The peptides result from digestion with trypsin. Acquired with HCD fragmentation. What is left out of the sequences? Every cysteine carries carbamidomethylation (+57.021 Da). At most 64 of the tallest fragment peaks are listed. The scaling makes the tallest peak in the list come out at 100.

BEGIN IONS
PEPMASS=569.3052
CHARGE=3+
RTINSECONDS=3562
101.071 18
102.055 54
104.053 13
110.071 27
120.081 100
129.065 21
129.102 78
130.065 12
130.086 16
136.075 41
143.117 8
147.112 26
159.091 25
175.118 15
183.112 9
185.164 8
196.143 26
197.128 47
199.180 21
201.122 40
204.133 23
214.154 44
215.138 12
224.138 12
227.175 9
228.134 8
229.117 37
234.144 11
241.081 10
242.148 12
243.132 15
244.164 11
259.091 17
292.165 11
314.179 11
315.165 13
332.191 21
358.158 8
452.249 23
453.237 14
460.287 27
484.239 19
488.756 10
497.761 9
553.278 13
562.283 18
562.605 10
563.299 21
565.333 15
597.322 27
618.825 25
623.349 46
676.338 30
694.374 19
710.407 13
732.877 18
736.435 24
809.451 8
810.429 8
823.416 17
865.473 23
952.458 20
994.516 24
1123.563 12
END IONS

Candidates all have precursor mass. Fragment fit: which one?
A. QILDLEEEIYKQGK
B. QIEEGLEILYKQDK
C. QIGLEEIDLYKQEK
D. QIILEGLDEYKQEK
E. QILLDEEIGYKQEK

Candidate A: QILDLEEEIYKQGK.

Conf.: high
Annotated peaks: [(129.102, "y1-H2O"), (102.055, "imm. E"), (623.349, "y5"), (214.154, "a2"), (136.075, "imm. Y"), (201.122, "int LD-CO"), (229.117, "int LD"), (676.338, "y11(2+)"), (460.287, "y4"), (147.112, "y1"), (618.825, "y10(2+)"), (994.516, "y8"), (736.435, "y6"), (452.249, "b4-H2O"), (204.133, "y2"), (865.473, "y7"), (199.180, "int IL-CO"), (563.299, "precursor-H2O(3+)"), (332.191, "y3"), (952.458, "b8-H2O"), (694.374, "b6-H2O"), (732.877, "y12(2+)"), (562.283, "y9(2+)"), (101.071, "a1"), (259.091, "int EE"), (823.416, "b7-H2O"), (130.086, "y1-NH3"), (243.132, "int LE"), (565.333, "b5-H2O"), (453.237, "b4-NH3"), (315.165, "y3-NH3"), (553.278, "y9-H2O(2+)"), (1123.563, "y9"), (242.148, "b2"), (224.138, "b2-H2O"), (215.138, "int LE-CO"), (292.165, "int YK"), (314.179, "y3-H2O"), (488.756, "y8-H2O(2+)"), (241.081, "int EE-H2O"), (227.175, "int IL"), (497.761, "y8(2+)"), (358.158, "int DLE")]